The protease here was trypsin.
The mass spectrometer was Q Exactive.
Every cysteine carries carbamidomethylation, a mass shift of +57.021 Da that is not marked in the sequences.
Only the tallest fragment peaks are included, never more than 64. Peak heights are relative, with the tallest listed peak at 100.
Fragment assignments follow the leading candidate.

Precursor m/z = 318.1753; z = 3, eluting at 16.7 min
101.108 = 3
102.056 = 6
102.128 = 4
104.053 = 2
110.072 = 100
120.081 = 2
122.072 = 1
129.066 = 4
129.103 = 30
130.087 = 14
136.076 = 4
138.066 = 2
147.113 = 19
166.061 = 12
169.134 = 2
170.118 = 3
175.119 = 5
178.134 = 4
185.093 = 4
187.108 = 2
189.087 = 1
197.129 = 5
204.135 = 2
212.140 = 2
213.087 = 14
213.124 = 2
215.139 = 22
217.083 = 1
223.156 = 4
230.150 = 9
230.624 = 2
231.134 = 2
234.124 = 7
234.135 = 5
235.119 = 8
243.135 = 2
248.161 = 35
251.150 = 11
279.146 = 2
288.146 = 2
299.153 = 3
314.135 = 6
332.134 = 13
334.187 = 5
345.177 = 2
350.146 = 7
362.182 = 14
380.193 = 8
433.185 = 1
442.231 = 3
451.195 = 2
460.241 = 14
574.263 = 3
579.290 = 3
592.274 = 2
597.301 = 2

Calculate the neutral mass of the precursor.
951.504 Da, found by subtracting 1.00728 from the m/z and multiplying the difference by 3.

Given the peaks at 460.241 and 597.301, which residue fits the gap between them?
The gap amounts to 137.060; the matching residue is histidine (H) at residue mass 137.059.

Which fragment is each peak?
147.11 → y1
248.16 → y2
460.24 → y4
230.62 → y4++
597.30 → y5
299.15 → y5++
243.14 → b2
129.10 → y1-H2O
130.09 → y1-NH3
230.15 → y2-H2O
231.13 → y2-NH3
345.18 → y3-H2O
442.23 → y4-H2O
579.29 → y5-H2O
215.14 → a2
185.09 → int. PD-CO
189.09 → int. DT-CO
213.09 → int. PD
217.08 → int. DT
223.16 → int. IH-CO
235.12 → int. HP
251.15 → int. IH
314.14 → int. PDT
350.15 → int. HPD
362.18 → int. EIH-H2O
380.19 → int. EIH
451.20 → int. HPDT
101.11 → K immonium
102.06 → E immonium
110.07 → H immonium

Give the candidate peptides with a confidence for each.
LEIHPDTK
Reliability: 99%
Lower-ranked matches: none found

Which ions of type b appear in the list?
b2.

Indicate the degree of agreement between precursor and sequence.
That is an error of +1.6 ppm, since the calculated m/z is 318.1748.

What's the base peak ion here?
The peak at m/z 110.072 comes from H immonium, that is, the immonium ion of histidine.